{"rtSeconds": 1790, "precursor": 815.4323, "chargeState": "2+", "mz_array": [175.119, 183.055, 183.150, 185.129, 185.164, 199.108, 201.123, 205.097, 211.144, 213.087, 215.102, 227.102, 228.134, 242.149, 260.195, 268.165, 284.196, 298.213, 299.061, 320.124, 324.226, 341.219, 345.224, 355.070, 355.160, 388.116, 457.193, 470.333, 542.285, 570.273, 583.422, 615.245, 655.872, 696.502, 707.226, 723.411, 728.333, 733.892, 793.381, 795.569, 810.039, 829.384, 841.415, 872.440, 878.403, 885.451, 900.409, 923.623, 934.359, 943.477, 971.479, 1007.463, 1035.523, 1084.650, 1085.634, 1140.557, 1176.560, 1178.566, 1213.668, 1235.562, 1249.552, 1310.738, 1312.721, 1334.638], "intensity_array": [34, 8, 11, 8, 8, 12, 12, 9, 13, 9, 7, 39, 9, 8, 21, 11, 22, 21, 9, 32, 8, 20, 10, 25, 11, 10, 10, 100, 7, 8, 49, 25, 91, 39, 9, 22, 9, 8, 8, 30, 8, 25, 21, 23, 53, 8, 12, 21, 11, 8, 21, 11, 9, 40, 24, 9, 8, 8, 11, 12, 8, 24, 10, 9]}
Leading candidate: FGDPEC(+57.02)Q(+0.98)VILPLLK
Confidence: 99%
Next best: n/a
Cleavages seen: 8 of 13 | Protein match: Trifunctional purine biosynthetic protein adenosine-3 (GART, P22102) | Position in protein: 293-306
Peak annotations: 470.33: y4, 655.87: y11(2+), 583.42: y5, 1084.65: y9, 696.50: y6, 320.12: b3, 795.57: y7, 615.25: internal PEC(+57.02)Q(+0.98)V, 1310.74: y11, 260.20: y2, 934.36: b8, 205.10: b2, 728.33: internal PEC(+57.02)Q(+0.98)VI, 324.23: internal ILP

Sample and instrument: This sample is of Homo sapiens origin. Experimental condition: run type: fraction series; strain: Jurkat; material: cell lysate; extract: ubiquitinated peptides (COFRADIC enrichment); method: Q Exactive. The proteins were cleaved with trypsin. Precursor fragmentation: HCD.